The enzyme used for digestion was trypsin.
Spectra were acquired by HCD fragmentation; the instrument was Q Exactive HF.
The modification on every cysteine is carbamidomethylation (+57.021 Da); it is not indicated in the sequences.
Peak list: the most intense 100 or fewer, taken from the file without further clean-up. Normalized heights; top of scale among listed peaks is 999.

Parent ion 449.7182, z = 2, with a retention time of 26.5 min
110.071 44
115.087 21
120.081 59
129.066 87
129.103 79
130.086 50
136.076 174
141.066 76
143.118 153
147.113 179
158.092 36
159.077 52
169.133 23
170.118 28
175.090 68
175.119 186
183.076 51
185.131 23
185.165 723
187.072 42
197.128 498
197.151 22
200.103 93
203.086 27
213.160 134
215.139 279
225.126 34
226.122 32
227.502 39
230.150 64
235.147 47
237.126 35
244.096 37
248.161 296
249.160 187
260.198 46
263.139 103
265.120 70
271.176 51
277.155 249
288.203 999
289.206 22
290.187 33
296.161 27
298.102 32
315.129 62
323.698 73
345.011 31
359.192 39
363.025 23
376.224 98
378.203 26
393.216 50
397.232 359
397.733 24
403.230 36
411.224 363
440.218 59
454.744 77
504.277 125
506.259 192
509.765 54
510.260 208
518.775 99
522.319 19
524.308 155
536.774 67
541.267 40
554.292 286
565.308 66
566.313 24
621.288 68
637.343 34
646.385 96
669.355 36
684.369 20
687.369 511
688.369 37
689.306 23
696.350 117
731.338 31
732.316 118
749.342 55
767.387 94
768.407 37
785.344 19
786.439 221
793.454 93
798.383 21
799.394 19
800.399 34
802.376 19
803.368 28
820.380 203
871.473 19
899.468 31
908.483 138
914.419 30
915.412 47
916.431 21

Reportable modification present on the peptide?
The answer is no.

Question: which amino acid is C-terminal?
Arginine, R.

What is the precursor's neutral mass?
897.422 Da; that is (m/z − 1.00728) times 2.

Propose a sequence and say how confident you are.
MAMYNLR - near certain

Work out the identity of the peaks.
y1+ +R at 175.12 | y2+ +L at 288.20 | y4+ +YN at 565.31 | y5+ +M at 696.35 | y6+ +A at 767.39 | b2+ +MA at 203.09 | y1-NH3+ at 158.09 | y2-NH3+ at 271.18 | a2+ at 175.09 | imm Y at 136.08 | y2+ isotope at 289.21 | y4+ isotope at 566.31
Apparently also in the isolation window: IVYLYTK [z=2] - y1+ at 147.11 | b2+ at 213.16 | y2+ at 248.16 | b3+ at 376.22 | y3+ at 411.22 | y4+ at 524.31 | y5+ at 687.37 | y6+ at 786.44